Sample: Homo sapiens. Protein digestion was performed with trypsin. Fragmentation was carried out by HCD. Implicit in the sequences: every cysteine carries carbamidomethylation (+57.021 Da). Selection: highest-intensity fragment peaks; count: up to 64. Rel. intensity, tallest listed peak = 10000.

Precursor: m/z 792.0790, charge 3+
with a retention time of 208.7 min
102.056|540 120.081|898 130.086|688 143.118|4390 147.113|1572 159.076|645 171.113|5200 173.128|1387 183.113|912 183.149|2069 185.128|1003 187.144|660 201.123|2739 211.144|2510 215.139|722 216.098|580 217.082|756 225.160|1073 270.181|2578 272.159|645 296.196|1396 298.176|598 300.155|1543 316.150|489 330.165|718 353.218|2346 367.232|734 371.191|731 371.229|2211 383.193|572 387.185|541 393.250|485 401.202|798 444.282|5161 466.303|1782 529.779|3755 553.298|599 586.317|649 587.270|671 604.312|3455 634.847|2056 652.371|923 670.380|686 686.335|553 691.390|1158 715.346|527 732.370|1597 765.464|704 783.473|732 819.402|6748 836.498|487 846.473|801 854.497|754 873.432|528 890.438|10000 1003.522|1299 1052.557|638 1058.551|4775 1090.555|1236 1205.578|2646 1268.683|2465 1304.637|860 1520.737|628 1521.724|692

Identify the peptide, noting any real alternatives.
GIVTIDALASEVDSIASQCPSLK (confidence 99%)

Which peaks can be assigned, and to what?
890.438 -> y8 | 819.402 -> y7 | 171.113 -> b2 | 444.282 -> y4 | 143.118 -> a2 | 604.312 -> y5 | 201.123 -> int VT | 1205.578 -> y11 | 270.181 -> b3 | 353.218 -> b4-H2O | 371.229 -> b4 | 466.303 -> b5-H2O | 732.370 -> y6 | 147.113 -> y1 | 300.155 -> int IDA | 173.128 -> int VT-CO | 1003.522 -> y9 | 1090.555 -> y10 | 185.128 -> int AL | 652.371 -> b7-H2O | 183.113 -> int VT-H2O | 401.202 -> y7-H2O++ | 217.082 -> int SE | 854.497 -> b9 | 371.191 -> int DALA | 215.139 -> int TI | 330.165 -> int TID | 130.086 -> y1-NH3 | 670.380 -> b7 | 187.144 -> int TI-CO | 272.159 -> int LAS | 159.076 -> int AS | 1052.557 -> b11-H2O | 1520.737 -> y14 | 298.176 -> int PSL | 216.098 -> int SQ | 387.185 -> int ASEV | 102.056 -> imm E | 715.346 -> y6-NH3 | 316.150 -> int SEV

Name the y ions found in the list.
y1, y4, y5, y6, y7, y8, y9, y10, y11 and y14.

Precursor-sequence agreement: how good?
m/z calculated: 792.0772. Resulting error: +2.3 ppm.